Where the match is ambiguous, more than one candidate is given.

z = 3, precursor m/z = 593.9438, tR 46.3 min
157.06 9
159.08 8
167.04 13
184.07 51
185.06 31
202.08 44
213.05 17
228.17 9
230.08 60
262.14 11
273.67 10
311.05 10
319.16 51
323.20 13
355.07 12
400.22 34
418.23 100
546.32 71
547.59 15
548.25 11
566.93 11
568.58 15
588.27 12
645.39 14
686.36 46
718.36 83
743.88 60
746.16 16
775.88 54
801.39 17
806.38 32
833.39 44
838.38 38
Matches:
  NDDGTRAEM(ox)EVKVGDK (99%)
Theoretical neutral mass: 1778.8105 Da | Precursor mass error: -0.5 ppm | Matched intensity: 74% | Bond coverage: 8 of 15 | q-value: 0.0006 | Precursor neutral mass: 1778.810 Da | Order not shown by the fragments: G4-E10, D15-K16
Peak assignments:
y2	262.14
y3	319.16
y4	418.23
y5	546.32
y5^2	273.67
y6	645.39
y6^2	323.20
y13^2	718.36
y14^2	775.88
y15^2	833.39
b2	230.08
y4-H2O	400.22
y13-CH4SO^2	686.36
y14-CH4SO^2	743.88
y15-CH4SO^2	801.39
b2-NH3	213.05
a2	202.08
prec-NH3^3	588.27
internal GT	159.08
internal VK	228.17

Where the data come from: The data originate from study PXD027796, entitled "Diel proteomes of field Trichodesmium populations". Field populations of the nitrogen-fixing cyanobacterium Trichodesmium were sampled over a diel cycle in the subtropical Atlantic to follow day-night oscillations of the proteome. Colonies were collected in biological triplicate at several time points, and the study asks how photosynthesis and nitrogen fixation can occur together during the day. Hand-picked colonies rinsed in filtered seawater, collected on 0.2 µm filters and flash frozen; SDS protein extraction, tube-gel trypsin digestion; 4 h C18 nanoLC gradient on a Q Exactive HF, MS1 m/z 380-1280, data-dependent acquisition. Sample conditions: organism: Trichodesmium; material: colonies of mixed morphology; setting: open ocean surface, subtropical Atlantic; extract: SDS protein extract, tryptic digest. Proteolytic enzyme: trypsin. The peptides were measured on Q Exactive HF.